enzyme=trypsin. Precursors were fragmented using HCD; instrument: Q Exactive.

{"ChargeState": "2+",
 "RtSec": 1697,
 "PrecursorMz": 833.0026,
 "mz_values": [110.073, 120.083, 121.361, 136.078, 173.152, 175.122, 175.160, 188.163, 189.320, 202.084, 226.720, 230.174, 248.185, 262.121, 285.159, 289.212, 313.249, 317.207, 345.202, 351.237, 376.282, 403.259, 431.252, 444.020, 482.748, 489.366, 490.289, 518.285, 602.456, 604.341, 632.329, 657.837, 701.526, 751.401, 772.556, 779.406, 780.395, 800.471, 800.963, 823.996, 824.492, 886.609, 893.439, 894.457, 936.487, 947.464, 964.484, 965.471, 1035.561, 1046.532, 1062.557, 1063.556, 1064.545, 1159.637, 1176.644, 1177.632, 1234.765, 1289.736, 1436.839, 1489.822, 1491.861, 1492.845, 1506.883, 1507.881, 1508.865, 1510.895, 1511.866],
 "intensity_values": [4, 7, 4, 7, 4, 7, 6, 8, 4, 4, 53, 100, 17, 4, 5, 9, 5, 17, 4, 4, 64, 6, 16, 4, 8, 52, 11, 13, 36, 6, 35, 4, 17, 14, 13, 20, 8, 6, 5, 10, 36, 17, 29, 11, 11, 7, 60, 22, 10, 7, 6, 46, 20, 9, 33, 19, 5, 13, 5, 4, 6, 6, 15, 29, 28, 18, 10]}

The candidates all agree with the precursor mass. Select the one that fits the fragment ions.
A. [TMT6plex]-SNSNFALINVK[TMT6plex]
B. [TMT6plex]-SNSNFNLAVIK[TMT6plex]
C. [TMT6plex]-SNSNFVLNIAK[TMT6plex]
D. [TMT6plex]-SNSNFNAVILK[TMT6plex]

Which one? D, [TMT6plex]-SNSNFNAVILK[TMT6plex].

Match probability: 99%
Annotated peaks:
- 120.083: immonium F
- 202.084: int NS
- 230.174: whole tag
- 262.121: int NF
- 285.159: int NAV
- 289.212: a1
- 317.207: b1
- 376.282: y1
- 403.259: a2
- 431.252: b2
- 489.366: y2
- 490.289: a3
- 518.285: b3
- 602.456: y3
- 604.341: a4
- 632.329: b4
- 701.526: y4
- 751.401: a5
- 772.556: y5
- 779.406: b5
- 823.996: parent-H2O++
- 824.492: parent-NH3++
- 886.609: y6
- 893.439: b6
- 894.457: b6 isotope
- 936.487: a7
- 947.464: b7-NH3
- 964.484: b7
- 1035.561: a8
- 1046.532: b8-NH3
- 1063.556: b8
- 1064.545: b8 isotope
- 1176.644: b9
- 1177.632: b9 isotope
- 1234.765: y9
- 1289.736: b10